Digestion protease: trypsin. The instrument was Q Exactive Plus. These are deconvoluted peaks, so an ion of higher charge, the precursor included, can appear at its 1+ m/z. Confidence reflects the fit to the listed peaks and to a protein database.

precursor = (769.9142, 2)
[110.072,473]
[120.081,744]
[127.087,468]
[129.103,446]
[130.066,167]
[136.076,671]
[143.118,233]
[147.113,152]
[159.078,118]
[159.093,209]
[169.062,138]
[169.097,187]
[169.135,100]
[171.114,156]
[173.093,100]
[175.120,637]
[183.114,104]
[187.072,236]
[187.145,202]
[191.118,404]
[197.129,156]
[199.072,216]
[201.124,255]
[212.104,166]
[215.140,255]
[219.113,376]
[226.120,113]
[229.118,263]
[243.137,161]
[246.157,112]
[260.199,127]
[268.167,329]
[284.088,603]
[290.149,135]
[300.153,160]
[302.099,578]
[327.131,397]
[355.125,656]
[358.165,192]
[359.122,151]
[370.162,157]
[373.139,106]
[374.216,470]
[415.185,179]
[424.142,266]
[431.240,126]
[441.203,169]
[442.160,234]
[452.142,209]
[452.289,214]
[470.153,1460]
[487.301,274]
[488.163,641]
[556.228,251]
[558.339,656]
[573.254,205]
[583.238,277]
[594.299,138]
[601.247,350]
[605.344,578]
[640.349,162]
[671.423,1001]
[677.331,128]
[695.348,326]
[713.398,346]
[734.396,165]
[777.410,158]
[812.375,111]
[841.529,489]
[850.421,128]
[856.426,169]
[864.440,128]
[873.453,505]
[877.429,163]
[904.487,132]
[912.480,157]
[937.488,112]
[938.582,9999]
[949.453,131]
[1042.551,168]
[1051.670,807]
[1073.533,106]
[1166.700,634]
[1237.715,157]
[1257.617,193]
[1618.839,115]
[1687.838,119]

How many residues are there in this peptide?
Residue count: 15.

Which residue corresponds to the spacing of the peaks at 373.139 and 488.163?
The peaks are 115.024 apart, matching aspartate (D) with residue mass 115.027.

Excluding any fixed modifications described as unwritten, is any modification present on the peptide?
Nope.

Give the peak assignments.
y1 +R = 175.120, y3 +AQ = 374.216, y4 +I = 487.301, y5 +A = 558.339, y6 +I = 671.423, y8 +AV = 841.529, y9 +P = 938.582, y10 +L = 1051.670, y11 +D = 1166.700, b2 +EG = 187.072, b3 +D = 302.099, b4 +A = 373.139, b5 +D = 488.163, b6 +L = 601.247, b2-H2O = 169.062, b3-H2O = 284.088, b4-H2O = 355.125, b5-H2O = 470.153, b6-H2O = 583.238, a2 = 159.078, a6 = 573.254, internal AV-CO = 143.118, internal PA = 169.097, internal AV = 171.114, internal DL-CO = 201.124, internal DL = 229.118, internal PAV = 268.167, internal GDAD = 359.122, internal DADL = 415.185, internal PAVIA = 452.289

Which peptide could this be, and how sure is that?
{"EGDADLPAVIAIAQR": 0.99}

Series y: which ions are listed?
y1, y3, y4, y5, y6, y8, y9, y10 and y11.